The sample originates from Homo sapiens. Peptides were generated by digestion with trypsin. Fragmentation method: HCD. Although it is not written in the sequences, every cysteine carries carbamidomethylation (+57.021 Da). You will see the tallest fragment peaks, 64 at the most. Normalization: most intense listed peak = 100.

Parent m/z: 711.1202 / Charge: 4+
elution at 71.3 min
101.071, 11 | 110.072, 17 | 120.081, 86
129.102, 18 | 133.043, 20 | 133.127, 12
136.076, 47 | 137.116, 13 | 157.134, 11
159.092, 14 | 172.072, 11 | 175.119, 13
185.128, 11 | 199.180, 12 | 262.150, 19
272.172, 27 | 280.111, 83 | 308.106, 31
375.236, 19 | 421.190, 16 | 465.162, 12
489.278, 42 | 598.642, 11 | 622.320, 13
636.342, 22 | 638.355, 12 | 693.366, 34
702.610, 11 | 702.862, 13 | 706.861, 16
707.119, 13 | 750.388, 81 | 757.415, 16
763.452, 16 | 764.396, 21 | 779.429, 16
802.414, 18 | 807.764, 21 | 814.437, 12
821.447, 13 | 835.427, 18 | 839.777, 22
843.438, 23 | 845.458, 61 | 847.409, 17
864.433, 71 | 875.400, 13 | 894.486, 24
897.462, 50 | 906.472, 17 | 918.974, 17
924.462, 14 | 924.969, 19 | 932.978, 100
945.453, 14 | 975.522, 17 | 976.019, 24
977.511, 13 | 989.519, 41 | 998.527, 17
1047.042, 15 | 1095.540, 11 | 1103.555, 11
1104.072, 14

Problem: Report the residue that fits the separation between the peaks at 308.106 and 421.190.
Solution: Here the gap is 113.084, a match for leucine or isoleucine (L/I) with its residue mass of 113.084.

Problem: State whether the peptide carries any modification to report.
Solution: No, nothing to report.

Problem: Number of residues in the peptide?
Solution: 25 residues in total.

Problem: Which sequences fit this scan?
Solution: {"CFLVRPGDQQPRPLEALNGGFNLSR": 0.99}

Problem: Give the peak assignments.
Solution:
101.071 imm(Q)
120.081 imm(F)
133.043 a1
157.134 internal-AL-CO
172.072 internal-NG
175.119 y1
185.128 internal-AL
262.150 y2
280.111 a2
308.106 b2
375.236 y3
421.190 b3
489.278 y4
598.642 b15+++
622.320 b16+++
636.342 y5
693.366 y6
706.861 parent-NH3++++
750.388 y7
807.764 y22+++
845.458 y23+++
847.409 y8-NH3
864.433 y8
894.486 y24+++
897.462 b15++
924.462 b16-NH3++
924.969 b16-NH3++ isotope
932.978 b16++
945.453 b8
977.511 y9
989.519 b17++
1103.555 b20++

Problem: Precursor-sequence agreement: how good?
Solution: The expected m/z is 711.1199, making the error +0.4 ppm.

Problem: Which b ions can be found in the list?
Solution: b2, b3, b8, b15, b16, b17 and b20.

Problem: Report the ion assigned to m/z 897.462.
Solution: m/z 897.462 corresponds to b15++, i.e. the first 15 residues (CFLVRPGDQQPRPLE), charge 2+.

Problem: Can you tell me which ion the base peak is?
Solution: The peak at m/z 932.978 is the ion b16++, which here means the first 16 residues (CFLVRPGDQQPRPLEA), charge 2+.